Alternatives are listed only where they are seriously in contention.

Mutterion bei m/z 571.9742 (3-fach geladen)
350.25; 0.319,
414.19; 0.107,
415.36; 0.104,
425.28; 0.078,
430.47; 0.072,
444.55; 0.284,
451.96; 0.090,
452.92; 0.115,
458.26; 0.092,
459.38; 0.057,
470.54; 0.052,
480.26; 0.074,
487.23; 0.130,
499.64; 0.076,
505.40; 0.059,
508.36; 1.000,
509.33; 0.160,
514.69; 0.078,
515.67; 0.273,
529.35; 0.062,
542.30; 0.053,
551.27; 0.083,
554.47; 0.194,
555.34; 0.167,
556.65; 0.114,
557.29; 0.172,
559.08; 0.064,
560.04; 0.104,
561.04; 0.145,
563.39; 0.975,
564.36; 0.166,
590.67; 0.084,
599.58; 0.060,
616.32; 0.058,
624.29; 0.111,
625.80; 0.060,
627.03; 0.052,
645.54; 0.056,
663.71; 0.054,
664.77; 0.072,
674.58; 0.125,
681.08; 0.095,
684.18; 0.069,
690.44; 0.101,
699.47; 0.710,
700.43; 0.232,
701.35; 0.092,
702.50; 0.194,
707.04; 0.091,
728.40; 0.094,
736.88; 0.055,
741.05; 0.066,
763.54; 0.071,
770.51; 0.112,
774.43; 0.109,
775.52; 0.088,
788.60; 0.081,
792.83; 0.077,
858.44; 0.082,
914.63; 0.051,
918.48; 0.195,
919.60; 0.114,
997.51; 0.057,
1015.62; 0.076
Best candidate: SALKSSAEIQPAEQVR 90%
Modifications: none
Chemical formula: C72H124N22O26
Calculated monoisotopic mass: 1712.9057 Da
Bonds covered: 6 of 15
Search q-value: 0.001
Organism: Rattus norvegicus
Measured neutral mass: 1712.901 Da
Fragment assignments: 350.25 = y6²⁺; 414.19 = y7²⁺; 444.55 = b9²⁺; 487.23 = b5; 508.36 = b10²⁺; 557.29 = b6-NH3 or b11²⁺; 645.54 = b7; 699.47 = y6; 700.43 = y6+i; 770.51 = b15²⁺; 774.43 = b8; 997.51 = b10-H2O; 1015.62 = b10

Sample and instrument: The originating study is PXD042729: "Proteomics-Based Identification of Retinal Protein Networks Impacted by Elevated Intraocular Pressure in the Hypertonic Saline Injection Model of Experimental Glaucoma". Origin (species): Rattus norvegicus. Retinal protein extraction, reduction, alkylation and trypsin digestion; nanoLC on a 15 cm EASY-Spray PepMap C18 column with a 2 h gradient; data-dependent CID MS/MS on an LTQ Orbitrap Velos Pro; two technical repeats per sample. Protein digestion was performed with trypsin. Recorded on LTQ Orbitrap Velos. Fragments were measured at unit resolution, so match them within 0.5 m/z.